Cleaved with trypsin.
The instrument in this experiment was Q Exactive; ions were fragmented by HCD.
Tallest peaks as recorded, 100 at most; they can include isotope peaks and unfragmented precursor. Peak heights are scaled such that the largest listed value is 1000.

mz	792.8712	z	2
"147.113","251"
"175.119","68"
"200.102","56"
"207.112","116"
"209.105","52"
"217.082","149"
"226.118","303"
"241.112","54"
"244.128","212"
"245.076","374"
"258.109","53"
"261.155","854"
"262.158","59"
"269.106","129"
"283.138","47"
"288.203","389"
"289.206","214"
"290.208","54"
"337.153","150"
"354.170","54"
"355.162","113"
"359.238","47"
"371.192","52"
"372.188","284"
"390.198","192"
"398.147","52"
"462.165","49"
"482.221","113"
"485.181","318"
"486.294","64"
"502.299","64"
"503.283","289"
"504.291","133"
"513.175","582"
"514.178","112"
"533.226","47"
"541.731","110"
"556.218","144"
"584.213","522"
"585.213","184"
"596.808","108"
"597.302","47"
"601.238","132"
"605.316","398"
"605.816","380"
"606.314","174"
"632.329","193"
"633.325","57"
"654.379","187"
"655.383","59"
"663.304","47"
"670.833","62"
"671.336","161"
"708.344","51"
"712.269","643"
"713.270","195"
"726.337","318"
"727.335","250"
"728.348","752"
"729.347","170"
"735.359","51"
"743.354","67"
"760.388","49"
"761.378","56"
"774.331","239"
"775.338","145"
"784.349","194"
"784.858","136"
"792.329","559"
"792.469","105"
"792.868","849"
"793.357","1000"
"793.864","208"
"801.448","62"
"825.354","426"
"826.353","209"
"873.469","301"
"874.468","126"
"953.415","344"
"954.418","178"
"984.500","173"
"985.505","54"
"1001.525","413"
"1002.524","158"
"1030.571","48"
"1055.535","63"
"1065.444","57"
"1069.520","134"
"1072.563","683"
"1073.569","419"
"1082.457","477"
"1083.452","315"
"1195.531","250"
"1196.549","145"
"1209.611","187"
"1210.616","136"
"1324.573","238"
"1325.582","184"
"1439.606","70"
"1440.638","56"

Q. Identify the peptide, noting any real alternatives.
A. {"DEMHAQLQELENK": "near certain"}

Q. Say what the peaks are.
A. y1 at 147.113 | y2 at 261.155 | y3 at 390.198 | y4 at 503.283 | y5 at 632.329 | y6 at 760.388 | y7 at 873.469 | y8 at 1001.525 | y9 at 1072.563 | y10 at 1209.611 | y10(2+) at 605.316 | y11(2+) at 670.833 | y12(2+) at 735.359 | b2 at 245.076 | b4 at 513.175 | b5 at 584.213 | b6 at 712.269 | b7 at 825.354 | b8 at 953.415 | b9 at 1082.457 | b9(2+) at 541.731 | b10 at 1195.531 | b11 at 1324.573 | y2-NH3 at 244.128 | y3-H2O at 372.188 | y6-NH3 at 743.354 | y8-NH3 at 984.500 | y9-NH3 at 1055.535 | y10-NH3(2+) at 596.808 | a2 at 217.082 | a4 at 485.181 | a5 at 556.218 | precursor-NH3(2+) at 784.349 | precursor(2+) at 792.868 | int AQ at 200.102 | int HA at 209.105 | int MH-CO at 241.112 | int QE at 258.109 | int MH at 269.106 | int LQE at 371.192 | int EMH at 398.147 | y2+i at 262.158 | y4+i at 504.291 | b4+i at 514.178 | b5+i at 585.213 | y10(2+)+i at 605.816 | y10(2+)+2i at 606.314 | b6+i at 713.270 | b7+i at 826.353 | y7+i at 874.468 | b8+i at 954.418 | y8-NH3+i at 985.505 | y8+i at 1002.524 | y9+i at 1073.569 | b9+i at 1083.452 | y10+i at 1210.616 | b11+i at 1325.582

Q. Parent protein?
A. Similar to SUN2 (Predicted), isoform CRA_a (Sun2, A6HST7), residues 492 to 504.

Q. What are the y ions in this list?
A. y1, y2, y3, y4, y5, y6, y7, y8, y9, y10, y11 and y12.

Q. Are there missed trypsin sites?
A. It has none.

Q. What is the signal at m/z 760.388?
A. Assignment for m/z 760.388: y6, i.e. the last 6 residues (QELENK), charge 1+.